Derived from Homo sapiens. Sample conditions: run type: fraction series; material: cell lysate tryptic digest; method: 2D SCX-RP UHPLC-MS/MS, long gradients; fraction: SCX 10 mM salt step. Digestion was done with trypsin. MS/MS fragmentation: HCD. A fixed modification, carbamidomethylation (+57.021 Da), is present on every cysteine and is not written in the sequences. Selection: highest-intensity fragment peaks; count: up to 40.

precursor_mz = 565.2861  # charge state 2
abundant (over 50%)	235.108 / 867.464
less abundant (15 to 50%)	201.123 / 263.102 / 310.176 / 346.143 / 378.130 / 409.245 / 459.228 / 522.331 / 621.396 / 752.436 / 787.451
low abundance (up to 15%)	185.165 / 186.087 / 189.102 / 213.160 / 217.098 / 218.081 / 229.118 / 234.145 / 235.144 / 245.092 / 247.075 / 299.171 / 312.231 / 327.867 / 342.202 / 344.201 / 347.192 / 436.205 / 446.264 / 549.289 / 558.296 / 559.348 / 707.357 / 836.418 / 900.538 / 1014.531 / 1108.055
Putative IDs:
1) N(+0.98)FDMVIVYK (0.99)
Chemical formula: C53H80N10O15S | Monoisotopic mass: 1128.5525 Da | Error: +4.5 ppm | Order not fixed by the main ion series: Y8-K9
Peaks accounted for: 310.176 is y2, 409.245 is y3, 522.331 is y4, 621.396 is y5, 752.436 is y6, 867.464 is y7, 1014.531 is y8, 263.102 is b2, 378.130 is b3, 245.092 is b2-H2O, 235.108 is a2, 185.165 is internal VI-CO, 213.160 is internal VI, 247.075 is internal DM, 344.201 is internal MVI, 346.143 is internal DMV, 459.228 is internal DMVI